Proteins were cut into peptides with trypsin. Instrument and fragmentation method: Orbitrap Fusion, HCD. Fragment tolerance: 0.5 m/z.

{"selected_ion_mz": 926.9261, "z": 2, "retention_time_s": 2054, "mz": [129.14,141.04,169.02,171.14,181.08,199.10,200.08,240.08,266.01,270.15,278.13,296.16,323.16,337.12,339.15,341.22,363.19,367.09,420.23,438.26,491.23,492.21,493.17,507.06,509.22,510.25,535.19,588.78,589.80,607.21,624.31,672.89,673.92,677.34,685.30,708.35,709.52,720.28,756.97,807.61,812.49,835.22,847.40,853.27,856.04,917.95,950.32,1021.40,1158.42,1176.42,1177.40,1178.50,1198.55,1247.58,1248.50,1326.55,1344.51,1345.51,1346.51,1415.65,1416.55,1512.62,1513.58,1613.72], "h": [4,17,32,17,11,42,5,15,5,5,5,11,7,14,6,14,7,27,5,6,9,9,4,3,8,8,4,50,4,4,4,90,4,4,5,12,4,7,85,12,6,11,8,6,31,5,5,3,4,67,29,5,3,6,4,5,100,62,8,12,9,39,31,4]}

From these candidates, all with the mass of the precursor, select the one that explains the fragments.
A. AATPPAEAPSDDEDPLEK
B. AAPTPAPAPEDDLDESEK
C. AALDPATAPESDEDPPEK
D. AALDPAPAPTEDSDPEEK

Option B. Ion types: b and y; matched: 11 for A, 24 for B, 2 for C and 1 for D.

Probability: 0.99
What each peak is: y3 at 363.19; y4 at 492.21; y5 at 607.21; y6 at 720.28; y7 at 835.22; y8 at 950.32; y10 at 1176.42; y10^2+ at 588.78; y11 at 1247.58; y11^2+ at 624.31; y12 at 1344.51; y12^2+ at 672.89; y13 at 1415.65; y13^2+ at 708.35; y14 at 1512.62; y14^2+ at 756.97; y15 at 1613.72; y15^2+ at 807.61; y16^2+ at 856.04; b3 at 240.08; b4 at 341.22; b5 at 438.26; b6 at 509.22; b8 at 677.34; y1-18 at 129.14; y10-18 at 1158.42; y12-18 at 1326.55; b4-18 at 323.16; b5-18 at 420.23; b6-18 at 491.23; precursor-18^2+ at 917.95; y4 M+1 at 493.17; y10 M+1 at 1177.40; y11 M+1 at 1248.50; y12 M+1 at 1345.51; y13 M+1 at 1416.55; y14 M+1 at 1513.58